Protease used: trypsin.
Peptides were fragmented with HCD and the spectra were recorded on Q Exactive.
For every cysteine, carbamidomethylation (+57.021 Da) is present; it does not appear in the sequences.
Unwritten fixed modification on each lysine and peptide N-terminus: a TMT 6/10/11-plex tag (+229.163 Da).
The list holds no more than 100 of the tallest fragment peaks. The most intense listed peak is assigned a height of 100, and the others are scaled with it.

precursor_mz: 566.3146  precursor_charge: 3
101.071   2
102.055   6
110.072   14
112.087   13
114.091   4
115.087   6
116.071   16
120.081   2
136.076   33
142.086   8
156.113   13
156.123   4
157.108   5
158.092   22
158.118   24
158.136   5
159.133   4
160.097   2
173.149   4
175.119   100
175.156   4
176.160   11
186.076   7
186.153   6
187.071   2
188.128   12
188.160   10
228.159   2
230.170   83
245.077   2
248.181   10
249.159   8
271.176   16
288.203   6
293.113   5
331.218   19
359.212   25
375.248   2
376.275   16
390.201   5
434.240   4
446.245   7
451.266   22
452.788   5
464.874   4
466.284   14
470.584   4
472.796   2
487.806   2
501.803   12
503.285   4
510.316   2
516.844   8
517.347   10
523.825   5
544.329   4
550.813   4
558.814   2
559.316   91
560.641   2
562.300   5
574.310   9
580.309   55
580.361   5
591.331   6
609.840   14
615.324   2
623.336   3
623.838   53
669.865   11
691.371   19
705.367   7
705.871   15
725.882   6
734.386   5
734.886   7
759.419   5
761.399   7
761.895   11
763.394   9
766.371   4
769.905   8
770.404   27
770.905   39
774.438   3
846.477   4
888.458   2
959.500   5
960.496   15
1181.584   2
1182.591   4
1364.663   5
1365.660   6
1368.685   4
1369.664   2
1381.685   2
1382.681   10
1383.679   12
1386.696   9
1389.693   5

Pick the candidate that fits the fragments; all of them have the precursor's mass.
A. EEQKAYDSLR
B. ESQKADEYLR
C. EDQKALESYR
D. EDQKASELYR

ESQKADEYLR, option B. How many b and y ions does each candidate match? 5 for A, 13 for B, 3 for C and 7 for D.

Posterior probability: 99%
What each peak is: y1 = 175.119 | b6 2+ = 559.316 | tag ion = 230.170 | y4 = 580.309 | b7 2+ = 623.838 | imm Y = 136.076 | b1 = 359.212 | y3 = 451.266 | y1-NH3 = 158.092 | a1 = 331.218 | y2-NH3 = 271.176 | b4 2+ = 466.284 | imm R-NH3 = 112.087 | b5 2+ = 501.803 | y9 2+ = 669.865 | b8 2+ = 705.367 | b2 = 446.245 | y2 = 288.203 | imm E = 102.055 | y1-H2O = 157.108 | y4-H2O = 562.300 | internal-EY = 293.113 | y6 = 766.371 | internal-KAD = 544.329 | y3-NH3 = 434.240 | internal-AD = 187.071 | b7-NH3 2+ = 615.324 | internal-DE = 245.077 | precursor-NH3 3+ = 560.641 | imm Q = 101.071